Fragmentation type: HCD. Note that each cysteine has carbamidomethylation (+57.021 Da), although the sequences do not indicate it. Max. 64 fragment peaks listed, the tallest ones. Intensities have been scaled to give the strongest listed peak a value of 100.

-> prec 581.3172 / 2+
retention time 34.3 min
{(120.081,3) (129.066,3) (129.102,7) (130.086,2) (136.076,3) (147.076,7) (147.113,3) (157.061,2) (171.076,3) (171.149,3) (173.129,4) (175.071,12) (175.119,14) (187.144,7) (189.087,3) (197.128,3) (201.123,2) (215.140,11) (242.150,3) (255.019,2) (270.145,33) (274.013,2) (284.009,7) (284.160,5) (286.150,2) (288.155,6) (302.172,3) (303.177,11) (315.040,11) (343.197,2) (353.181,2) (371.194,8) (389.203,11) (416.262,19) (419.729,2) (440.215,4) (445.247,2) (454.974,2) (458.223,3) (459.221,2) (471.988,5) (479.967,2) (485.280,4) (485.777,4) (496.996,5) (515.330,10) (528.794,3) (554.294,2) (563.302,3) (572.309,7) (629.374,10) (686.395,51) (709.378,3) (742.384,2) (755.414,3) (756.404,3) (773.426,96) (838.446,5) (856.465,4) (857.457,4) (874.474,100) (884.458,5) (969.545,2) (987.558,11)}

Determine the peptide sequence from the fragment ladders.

The precursor has m/z 581.3172 and charge 2+, which gives a neutral mass of 1160.620 Da.

The y series goes from the C-terminus, and its starting value is water plus a proton (19.018):
y1 175.119: +156.101 = R
y2 303.177: +128.058 = Q
y3 416.262: +113.085 = L/I
y4 515.330: +99.068 = V
y5 629.374: +114.044 = N
y6 686.395: +57.021 = G
y7 773.426: +87.031 = S
y8 874.474: +101.048 = T
y9 987.558: +113.084 = L/I
Delta (MH+ - last y): 174.07 = a gap consistent with S + S

Beginning at a proton (1.007), read the b ions from the N-terminus:
b2 175.071: +174.064 = a gap consistent with S + S
b3 288.155: +113.084 = L/I
b4 389.203: +101.048 = T

These steps get as far as <174.064>LTSGNVLQR, leaving the gaps open. Leu and Ile weigh the same, so both are written L.

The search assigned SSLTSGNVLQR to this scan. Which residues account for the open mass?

- SS: calculated 174.064, observed 174.064
Its calculated mass is 1160.615 Da, and the precursor gives 1160.620.

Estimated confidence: 99%
Peak labels: a2 at 147.08, b2-H2O at 157.06, int(TS-H2O) at 171.08, int(SL-CO) at 173.13, b2 at 175.07, y1 at 175.12, int(LT-CO) at 187.14, int(TS) at 189.09, int(LT-H2O) at 197.13, int(SL) at 201.12, int(LT) at 215.14, int(LQ) at 242.15, b3-H2O at 270.15, int(SLT-H2O) at 284.16, y2-NH3 at 286.15, b3 at 288.16, int(SLT) at 302.17, y2 at 303.18, b4-H2O at 371.19, b4 at 389.20, y3 at 416.26, b5-H2O at 458.22, y9-H2O 2+ at 485.28, y4 at 515.33, y10-H2O 2+ at 528.79, p-H2O 2+ at 572.31, y5 at 629.37, y6 at 686.40, y7-H2O at 755.41, y7-NH3 at 756.40, y7 at 773.43, y8-H2O at 856.47, y8 at 874.47, y9-H2O at 969.55, y9 at 987.56